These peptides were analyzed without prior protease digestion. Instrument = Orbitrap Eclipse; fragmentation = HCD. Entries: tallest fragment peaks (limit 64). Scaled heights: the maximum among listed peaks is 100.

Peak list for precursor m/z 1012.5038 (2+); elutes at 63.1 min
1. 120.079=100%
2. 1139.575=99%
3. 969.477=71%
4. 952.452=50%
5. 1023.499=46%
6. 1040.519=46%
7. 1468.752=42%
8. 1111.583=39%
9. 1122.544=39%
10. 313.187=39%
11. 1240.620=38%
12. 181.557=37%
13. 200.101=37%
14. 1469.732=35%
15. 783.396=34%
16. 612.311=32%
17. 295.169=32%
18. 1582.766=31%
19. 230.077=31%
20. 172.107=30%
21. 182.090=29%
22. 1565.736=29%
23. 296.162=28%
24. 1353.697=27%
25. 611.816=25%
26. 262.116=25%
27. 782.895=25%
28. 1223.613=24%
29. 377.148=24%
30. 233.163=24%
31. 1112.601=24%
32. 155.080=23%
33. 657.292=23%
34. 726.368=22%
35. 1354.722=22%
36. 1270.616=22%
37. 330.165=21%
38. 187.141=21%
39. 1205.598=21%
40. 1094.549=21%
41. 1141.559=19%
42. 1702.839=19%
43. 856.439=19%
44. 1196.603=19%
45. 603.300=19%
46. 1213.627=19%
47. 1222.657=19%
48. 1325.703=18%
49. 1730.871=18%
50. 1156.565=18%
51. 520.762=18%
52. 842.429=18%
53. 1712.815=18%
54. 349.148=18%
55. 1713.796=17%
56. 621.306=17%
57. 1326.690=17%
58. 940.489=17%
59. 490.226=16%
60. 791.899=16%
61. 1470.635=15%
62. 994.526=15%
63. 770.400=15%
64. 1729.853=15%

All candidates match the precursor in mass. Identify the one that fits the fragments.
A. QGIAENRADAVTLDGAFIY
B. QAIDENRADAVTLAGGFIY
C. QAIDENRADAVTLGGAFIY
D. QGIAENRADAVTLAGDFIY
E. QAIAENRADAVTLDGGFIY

Candidate E: QAIAENRADAVTLDGGFIY. Matching b and y ions: 4 for A, 8 for B, 7 for C, 4 for D and 14 for E.

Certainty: 99%
Peak identities:
  120.079 immonium F
  1139.575 b11
  969.477 b9
  952.452 b9-NH3
  1023.499 b10-NH3
  1040.519 b10
  1468.752 b14
  1111.583 a11
  1122.544 b11-NH3
  313.187 b3
  1240.620 b12
  200.101 b2
  783.396 b7
  612.311 b12-NH3++
  295.169 y2
  1582.766 b16
  230.077 internal DGG
  172.107 a2
  182.090 b2-H2O
  1565.736 b16-NH3
  296.162 b3-NH3
  1353.697 b13
  611.816 b12-H2O++
  782.895 b16-H2O++
  1223.613 b12-NH3
  377.148 internal DGGF
  726.368 b14-NH3++
  330.165 internal TLD
  856.439 b17-H2O++
  520.762 b10++
  1712.815 b17-NH3
  791.899 b16++
  1729.853 b17